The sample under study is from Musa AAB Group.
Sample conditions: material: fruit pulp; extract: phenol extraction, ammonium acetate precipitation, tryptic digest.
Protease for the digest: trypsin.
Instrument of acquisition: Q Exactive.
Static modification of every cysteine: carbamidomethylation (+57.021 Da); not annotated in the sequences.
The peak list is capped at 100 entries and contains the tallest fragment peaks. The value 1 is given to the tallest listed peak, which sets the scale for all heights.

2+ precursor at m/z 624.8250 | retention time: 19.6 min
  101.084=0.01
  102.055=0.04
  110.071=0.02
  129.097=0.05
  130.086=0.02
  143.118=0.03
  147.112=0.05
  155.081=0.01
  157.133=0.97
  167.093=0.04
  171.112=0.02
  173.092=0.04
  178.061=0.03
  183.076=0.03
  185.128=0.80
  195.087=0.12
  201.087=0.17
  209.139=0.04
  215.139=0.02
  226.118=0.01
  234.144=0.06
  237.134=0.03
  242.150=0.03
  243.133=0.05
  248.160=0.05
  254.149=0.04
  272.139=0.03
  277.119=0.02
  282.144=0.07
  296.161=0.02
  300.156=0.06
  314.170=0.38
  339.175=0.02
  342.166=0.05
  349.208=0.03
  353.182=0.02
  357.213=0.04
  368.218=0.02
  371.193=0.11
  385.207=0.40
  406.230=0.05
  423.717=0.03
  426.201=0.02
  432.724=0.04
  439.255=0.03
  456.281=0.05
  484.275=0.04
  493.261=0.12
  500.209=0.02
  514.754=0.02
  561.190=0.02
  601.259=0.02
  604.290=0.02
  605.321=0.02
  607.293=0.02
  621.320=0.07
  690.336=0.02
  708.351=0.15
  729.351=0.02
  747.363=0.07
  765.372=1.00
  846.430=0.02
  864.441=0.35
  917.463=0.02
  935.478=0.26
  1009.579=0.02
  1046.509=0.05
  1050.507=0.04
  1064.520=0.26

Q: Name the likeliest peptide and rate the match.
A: AIEAVGSQSGTTK
Estimated confidence: very high, 99%

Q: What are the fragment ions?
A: E immonium 102.055, y1-NH3 130.086, AV-CO internal 143.118, y1 147.112, a2 157.133, AV internal 171.112, EA-CO internal 173.092, EA-H2O internal 183.076, b2 185.128, EA internal 201.087, IE-CO internal 215.139, IE internal 243.133, y2 248.160, EAV-H2O internal 282.144, b3-H2O 296.161, EAV internal 300.156, b3 314.170, y3 349.208, a4 357.213, b4 385.207, y4 406.230, y9-H2O++ 423.717, y9++ 432.724, a5 456.281, b5 484.275, y5 493.261, y6-NH3 604.290, y6 621.320, y7-H2O 690.336, y7 708.351, y8-H2O 747.363, y8 765.372, y9-H2O 846.430, y9 864.441, y10-H2O 917.463, y10 935.478, y11-H2O 1046.509, y11 1064.520

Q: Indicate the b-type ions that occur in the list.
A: b2, b3, b4 and b5.